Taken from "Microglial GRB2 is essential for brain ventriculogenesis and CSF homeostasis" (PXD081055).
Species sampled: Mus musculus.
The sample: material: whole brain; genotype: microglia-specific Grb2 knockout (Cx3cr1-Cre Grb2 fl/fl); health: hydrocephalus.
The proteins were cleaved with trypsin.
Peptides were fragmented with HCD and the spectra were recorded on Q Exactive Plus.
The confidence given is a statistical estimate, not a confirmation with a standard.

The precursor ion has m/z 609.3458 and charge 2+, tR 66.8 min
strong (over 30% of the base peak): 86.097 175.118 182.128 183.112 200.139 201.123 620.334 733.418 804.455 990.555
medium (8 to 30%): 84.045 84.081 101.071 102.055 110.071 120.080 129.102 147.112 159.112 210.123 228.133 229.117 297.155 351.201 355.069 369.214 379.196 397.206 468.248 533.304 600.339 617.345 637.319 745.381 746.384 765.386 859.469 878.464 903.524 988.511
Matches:
1. QVSVALSSGTIR, probability 0.99
Modified residues: none; Chemical formula: C51H92N16O18; Monoisotopic mass: 1216.6776 Da; Precursor mass error: -0.4 ppm; Explained intensity: 67%; Cleavages seen: 7 of 11; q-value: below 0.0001; Source protein: NudC domain-containing protein 3 (Nudcd3, Q8R1N4); Protein positions: 216-227; Measured neutral mass: 1216.677 Da; Residues the ladder does not order: Q1-V2, S8-I11
Peaks accounted for: {"y1": 175.118, "y5": 533.304, "y6": 620.334, "y7": 733.418, "y8": 804.455, "y9": 903.524, "y10": 990.555, "b2": 228.133, "b2-H2O": 210.123, "b3-H2O": 297.155, "b4-NH3": 397.206, "b5-NH3": 468.248, "a1": 101.071, "a2": 200.139, "parent-H2O++": 600.339, "int. LS-H2O": 183.112, "int. LS": 201.123, "immonium Q-NH3": 84.045, "immonium L/I": 86.097}